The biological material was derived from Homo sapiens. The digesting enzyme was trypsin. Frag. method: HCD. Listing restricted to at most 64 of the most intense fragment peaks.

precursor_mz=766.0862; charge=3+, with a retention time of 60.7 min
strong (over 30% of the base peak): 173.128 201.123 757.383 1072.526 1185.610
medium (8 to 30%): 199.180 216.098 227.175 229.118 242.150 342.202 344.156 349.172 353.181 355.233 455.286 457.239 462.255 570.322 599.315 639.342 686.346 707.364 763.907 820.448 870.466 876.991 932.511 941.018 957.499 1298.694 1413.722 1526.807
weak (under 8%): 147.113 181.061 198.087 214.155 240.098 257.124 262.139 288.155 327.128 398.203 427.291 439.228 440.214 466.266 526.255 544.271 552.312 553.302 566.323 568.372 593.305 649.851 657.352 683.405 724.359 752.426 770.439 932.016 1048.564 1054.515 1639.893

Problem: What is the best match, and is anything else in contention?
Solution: {"SLSQQLLLDIIDSLASHISDK": "99%"}

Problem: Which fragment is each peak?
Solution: y1 147.113, a2 173.128, internal SQ-H2O 198.087, internal LL-CO 199.180, b2 201.123, internal QL-CO 214.155, internal SQ 216.098, internal LL 227.175, internal LD 229.118, internal QL 242.150, internal QQ 257.124, y2 262.139, b3 288.155, internal LLD 342.202, internal SQQ 344.156, y3 349.172, internal QLL 355.233, b4-H2O 398.203, internal LLLD 455.286, internal LSQQ 457.239, y4 462.255, b5 544.271, y11++ 593.305, y5 599.315, b6-H2O 639.342, y12++ 649.851, b6 657.352, y6 686.346, y13++ 707.364, b7-H2O 752.426, y7 757.383, y14++ 763.907, b7 770.439, y15++ 820.448, y8 870.466, y16++ 876.991, y17-H2O++ 932.016, y17-NH3++ 932.511, y17++ 941.018, y9 957.499, y19++ 1048.564, y10-H2O 1054.515, y10 1072.526, y11 1185.610, y12 1298.694, y13 1413.722, y14 1526.807, y15 1639.893

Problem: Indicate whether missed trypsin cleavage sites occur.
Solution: There are none.